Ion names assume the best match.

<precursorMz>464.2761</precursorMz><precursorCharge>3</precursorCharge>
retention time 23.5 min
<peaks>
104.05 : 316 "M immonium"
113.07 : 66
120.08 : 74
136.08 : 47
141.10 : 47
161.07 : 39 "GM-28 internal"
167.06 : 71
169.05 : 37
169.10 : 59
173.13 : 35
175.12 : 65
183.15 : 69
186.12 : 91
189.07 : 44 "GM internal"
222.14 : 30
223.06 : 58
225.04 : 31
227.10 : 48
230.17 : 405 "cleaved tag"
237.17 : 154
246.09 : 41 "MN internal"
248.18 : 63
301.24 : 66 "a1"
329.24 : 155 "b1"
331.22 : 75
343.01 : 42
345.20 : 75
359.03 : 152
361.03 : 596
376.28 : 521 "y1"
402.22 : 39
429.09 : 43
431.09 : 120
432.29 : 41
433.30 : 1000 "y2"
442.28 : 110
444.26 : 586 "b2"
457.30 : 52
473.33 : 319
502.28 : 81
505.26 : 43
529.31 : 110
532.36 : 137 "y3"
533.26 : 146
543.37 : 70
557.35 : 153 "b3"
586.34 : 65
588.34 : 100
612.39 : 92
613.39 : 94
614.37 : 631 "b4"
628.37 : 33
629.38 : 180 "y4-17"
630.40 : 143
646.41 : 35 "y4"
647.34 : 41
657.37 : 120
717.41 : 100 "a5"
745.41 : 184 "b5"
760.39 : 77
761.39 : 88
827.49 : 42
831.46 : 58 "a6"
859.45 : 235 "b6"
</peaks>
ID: (tmt)-VN(deam)LGMNVGK(tmt), 0.99
Chemical formula: C55[13C]8H109N13[15N]2O17S
Precursor mass error: +0.6 ppm
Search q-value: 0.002
Measured neutral mass: 1389.806 Da

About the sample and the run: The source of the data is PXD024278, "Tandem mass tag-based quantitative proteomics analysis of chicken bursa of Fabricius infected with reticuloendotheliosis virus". Origin (species): Gallus gallus. Recorded for this sample: strain: specific-pathogen-free chicken; material: bursa of Fabricius; fraction: 5. Proteins were subjected to digestion with trypsin. The mass spectrometer used was Q Exactive Plus, with HCD as the fragmentation method.